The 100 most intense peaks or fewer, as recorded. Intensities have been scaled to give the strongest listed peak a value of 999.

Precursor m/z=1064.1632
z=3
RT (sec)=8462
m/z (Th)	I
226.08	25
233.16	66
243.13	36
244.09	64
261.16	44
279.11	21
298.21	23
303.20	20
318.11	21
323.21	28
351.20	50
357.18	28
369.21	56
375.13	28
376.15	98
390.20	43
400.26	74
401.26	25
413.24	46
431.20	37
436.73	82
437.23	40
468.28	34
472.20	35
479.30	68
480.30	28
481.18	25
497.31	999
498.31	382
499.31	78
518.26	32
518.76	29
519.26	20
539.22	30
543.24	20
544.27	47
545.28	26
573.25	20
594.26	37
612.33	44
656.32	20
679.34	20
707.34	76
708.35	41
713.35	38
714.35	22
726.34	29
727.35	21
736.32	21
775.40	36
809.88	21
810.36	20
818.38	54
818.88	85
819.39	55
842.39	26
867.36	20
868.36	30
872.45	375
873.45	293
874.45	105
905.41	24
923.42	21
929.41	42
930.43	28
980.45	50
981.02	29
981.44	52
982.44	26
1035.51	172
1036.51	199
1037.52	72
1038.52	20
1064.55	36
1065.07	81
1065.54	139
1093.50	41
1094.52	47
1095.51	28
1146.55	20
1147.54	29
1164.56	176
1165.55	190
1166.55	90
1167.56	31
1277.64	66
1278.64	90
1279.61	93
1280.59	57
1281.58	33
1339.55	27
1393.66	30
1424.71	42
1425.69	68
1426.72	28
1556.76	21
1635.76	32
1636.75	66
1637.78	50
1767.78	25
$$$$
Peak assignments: y3 = 303.20; y4 = 400.26; y5 = 497.31; y6 = 612.33; y7 = 775.40; y8 = 872.45; y8^2 = 436.73; y9 = 1035.51; y9^2 = 518.26; y11 = 1277.64; y12 = 1424.71; b3 = 298.21; b4 = 413.24; b5 = 544.27; b6 = 707.34; b8 = 923.42; b9 = 980.45; b11 = 1164.56; b15 = 1635.76; y10-NH3 = 1147.54; b8-H2O = 905.41; b11-H2O = 1146.55; int. NE-H2O = 226.08; int. FI-CO = 233.16; int. IE = 243.13; int. NE = 244.09; int. FI = 261.16; int. MF = 279.11; int. PPGV = 351.20; int. LNE = 357.18; int. NEM = 375.13; int. PYD = 376.15; int. FIE = 390.20; int. DLNE = 472.20; int. YPYD = 539.22; y4 M+1 = 401.26; y8^2 M+1 = 437.23; y5 M+1 = 498.31; y5 M+2 = 499.31; y9^2 M+1 = 518.76; y9^2 M+2 = 519.26; b5 M+1 = 545.28; b6 M+1 = 708.35; y8 M+1 = 873.45; y8 M+2 = 874.45; b9 M+1 = 981.44; b9 M+2 = 982.44; y9 M+1 = 1036.51; y9 M+2 = 1037.52; y9 M+3 = 1038.52; b11 M+1 = 1165.55; b11 M+2 = 1166.55; b11 M+3 = 1167.56; y11 M+1 = 1278.64
Possible peptides:
1. ALIDMYSEGLADLNEMFIEYPYDPPGVK	high
Intensity explained: 73%
Backbone bonds with an ion: 17 of 27
Source protein: glutathione transferase (LOC100753770, A0A8C2QM53)
Organism: Cricetulus griseus

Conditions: Sample: Cricetulus griseus. The sample: strain: CHO-K1 (monoclonal antibody producing); material: cells; medium: SFM-II; treatment: temperature shift to 31 °C. For digestion, trypsin was used. Which instrument and fragmentation? Orbitrap Eclipse and HCD.